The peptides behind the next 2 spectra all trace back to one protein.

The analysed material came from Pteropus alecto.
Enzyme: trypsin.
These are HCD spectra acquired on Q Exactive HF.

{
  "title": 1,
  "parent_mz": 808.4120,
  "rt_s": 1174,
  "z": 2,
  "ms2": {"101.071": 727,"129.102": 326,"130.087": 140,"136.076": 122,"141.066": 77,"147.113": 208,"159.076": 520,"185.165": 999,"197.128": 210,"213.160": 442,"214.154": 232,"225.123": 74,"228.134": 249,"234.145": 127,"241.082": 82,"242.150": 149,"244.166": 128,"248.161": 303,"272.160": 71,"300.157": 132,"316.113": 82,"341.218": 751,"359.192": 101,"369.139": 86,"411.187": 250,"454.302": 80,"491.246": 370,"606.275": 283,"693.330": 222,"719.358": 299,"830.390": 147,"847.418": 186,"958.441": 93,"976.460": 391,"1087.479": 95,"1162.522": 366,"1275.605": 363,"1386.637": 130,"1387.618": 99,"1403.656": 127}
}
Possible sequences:
* IVQLE[Carbamidomethyl]EQLDNETK, 90%
Peak assignments: 101.07 is imm. Q, 129.10 is y1-H2O, 130.09 is y1-NH3, 147.11 is y1, 185.17 is a2, 213.16 is b2, 214.15 is internal-QL-CO, 228.13 is internal-VQ, 242.15 is internal-QL, 248.16 is y2, 272.16 is internal-LE[Carbamidomethyl]-CO, 300.16 is internal-LE[Carbamidomethyl], 316.11 is internal-E[Carbamidomethyl]E, 341.22 is b3, 359.19 is y3-H2O, 454.30 is b4, 491.25 is y4, 606.28 is y5, 693.33 is y11-H2O^2, 719.36 is y6, 830.39 is y7-NH3, 847.42 is y7, 958.44 is y8-H2O, 976.46 is y8, 1162.52 is y9, 1275.61 is y10, 1386.64 is y11-NH3, 1403.66 is y11

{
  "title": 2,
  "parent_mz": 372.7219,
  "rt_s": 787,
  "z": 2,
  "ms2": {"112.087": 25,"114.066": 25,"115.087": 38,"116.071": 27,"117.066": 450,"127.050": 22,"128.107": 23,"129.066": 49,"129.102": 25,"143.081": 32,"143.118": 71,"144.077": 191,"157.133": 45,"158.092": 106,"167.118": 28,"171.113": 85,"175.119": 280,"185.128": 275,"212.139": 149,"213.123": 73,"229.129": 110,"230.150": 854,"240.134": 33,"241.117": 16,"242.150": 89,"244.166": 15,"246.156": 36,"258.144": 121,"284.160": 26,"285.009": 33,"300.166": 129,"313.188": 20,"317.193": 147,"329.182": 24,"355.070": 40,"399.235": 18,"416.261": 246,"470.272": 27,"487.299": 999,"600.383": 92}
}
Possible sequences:
* [Carbamidomethyl]-SLAVAAR, 85%
Peak assignments: 112.09 is imm. R-NH3, 115.09 is internal-AA-CO, 117.07 is a1, 143.08 is internal-AA, 143.12 is internal-AV-CO, 157.13 is internal-LA-CO, 158.09 is y1-NH3, 171.11 is internal-AV, 175.12 is y1, 185.13 is internal-LA, 229.13 is y2-NH3, 230.15 is a2, 240.13 is b2-H2O, 242.15 is internal-AVA, 246.16 is y2, 258.14 is b2, 300.17 is y3-NH3, 313.19 is internal-AVAA, 317.19 is y3, 329.18 is b3, 399.24 is y4-NH3, 416.26 is y4, 470.27 is y5-NH3, 487.30 is y5, 600.38 is y6

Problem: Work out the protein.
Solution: Myosin-9 (PAL_GLEAN10015410, L5KG11).